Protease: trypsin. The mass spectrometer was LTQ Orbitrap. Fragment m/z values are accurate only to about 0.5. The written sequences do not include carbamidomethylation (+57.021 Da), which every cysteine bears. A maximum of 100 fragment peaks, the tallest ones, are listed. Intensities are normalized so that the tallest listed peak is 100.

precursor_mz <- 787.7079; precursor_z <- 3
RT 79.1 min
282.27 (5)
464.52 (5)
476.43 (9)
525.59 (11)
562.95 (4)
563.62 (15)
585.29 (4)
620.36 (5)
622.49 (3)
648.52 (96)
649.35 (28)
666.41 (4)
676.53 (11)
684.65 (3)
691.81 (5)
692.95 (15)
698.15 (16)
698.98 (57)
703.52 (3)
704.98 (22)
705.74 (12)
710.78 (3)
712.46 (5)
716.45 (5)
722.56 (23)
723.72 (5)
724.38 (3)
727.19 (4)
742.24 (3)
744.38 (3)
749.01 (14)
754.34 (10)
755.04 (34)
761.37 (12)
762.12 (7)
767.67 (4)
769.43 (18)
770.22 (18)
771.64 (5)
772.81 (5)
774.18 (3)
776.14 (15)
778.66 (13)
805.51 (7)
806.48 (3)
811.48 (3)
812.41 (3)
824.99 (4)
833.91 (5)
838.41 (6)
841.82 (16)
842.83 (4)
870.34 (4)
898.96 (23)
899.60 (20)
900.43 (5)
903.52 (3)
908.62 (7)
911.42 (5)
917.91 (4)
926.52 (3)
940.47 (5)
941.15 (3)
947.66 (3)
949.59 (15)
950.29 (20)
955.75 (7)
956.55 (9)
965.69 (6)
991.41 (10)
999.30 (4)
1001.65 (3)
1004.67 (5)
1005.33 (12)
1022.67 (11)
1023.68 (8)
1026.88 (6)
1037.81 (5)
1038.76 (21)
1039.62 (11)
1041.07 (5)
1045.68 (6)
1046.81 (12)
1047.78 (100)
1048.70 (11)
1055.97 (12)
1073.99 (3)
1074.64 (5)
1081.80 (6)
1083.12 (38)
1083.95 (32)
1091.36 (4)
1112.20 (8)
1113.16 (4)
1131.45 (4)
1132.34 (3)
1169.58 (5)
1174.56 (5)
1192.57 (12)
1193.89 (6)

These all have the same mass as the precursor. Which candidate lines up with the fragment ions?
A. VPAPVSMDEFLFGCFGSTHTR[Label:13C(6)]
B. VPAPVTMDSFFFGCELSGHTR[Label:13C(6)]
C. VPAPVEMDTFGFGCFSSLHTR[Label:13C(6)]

Answer B: VPAPVTMDSFFFGCELSGHTR[Label:13C(6)].

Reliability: 99%
Explained peaks: 476.43 y4, 585.29 y10++, 676.53 y6, 698.98 b13++ or y18+++, 722.56 y19+++, 755.04 y20+++, 776.14 y13++, 805.51 y7, 806.48 y7 isotope, 811.48 b8, 898.96 y15++, 949.59 y16++, 1022.67 y9, 1023.68 y9 isotope, 1047.78 y18++, 1083.12 y19++, 1169.58 y10, 1192.57 b11